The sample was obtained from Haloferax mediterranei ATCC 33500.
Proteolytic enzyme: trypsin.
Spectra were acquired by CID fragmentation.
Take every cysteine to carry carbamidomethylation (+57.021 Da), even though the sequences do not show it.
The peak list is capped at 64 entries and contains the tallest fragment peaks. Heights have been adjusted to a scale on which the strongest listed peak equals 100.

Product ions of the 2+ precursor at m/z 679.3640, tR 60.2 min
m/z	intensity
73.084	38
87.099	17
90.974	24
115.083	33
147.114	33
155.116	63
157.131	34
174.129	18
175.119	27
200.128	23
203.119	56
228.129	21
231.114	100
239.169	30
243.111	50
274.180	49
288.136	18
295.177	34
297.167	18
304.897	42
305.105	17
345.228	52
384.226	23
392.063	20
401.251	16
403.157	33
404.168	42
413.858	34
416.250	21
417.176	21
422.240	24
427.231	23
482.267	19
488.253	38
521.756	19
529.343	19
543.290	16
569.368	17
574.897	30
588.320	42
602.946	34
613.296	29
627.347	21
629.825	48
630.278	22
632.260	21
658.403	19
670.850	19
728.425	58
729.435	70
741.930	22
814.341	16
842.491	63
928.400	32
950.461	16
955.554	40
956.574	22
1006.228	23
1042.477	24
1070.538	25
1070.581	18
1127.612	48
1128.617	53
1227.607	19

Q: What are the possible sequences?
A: VMGDLNAQIAAVR 99%

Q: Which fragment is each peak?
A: 175.119 y1, 345.228 y3, 529.343 y5, 728.425 y7, 842.491 y8, 955.554 y9, 1070.581 y10, 1127.612 y11, 629.825 y12++, 231.114 b2, 288.136 b3, 403.157 b4, 630.278 b6, 203.119 a2, 670.850 parent-NH3++, 417.176 MGDL internal, 1128.617 y11 isotope

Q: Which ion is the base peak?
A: The peak at m/z 231.114 is the ion b2, which here means the first 2 residues (VM), charge 1+.

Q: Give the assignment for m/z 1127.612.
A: The signal at m/z 1127.612 corresponds to y11, namely the last 11 residues (GDLNAQIAAVR), charge 1+.

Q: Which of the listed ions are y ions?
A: y1, y3, y5, y7, y8, y9, y10, y11 and y12.

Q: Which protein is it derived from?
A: Hydantoinase B/oxoprolinase family protein (hyuB, I3R9W5), residues 182 to 194.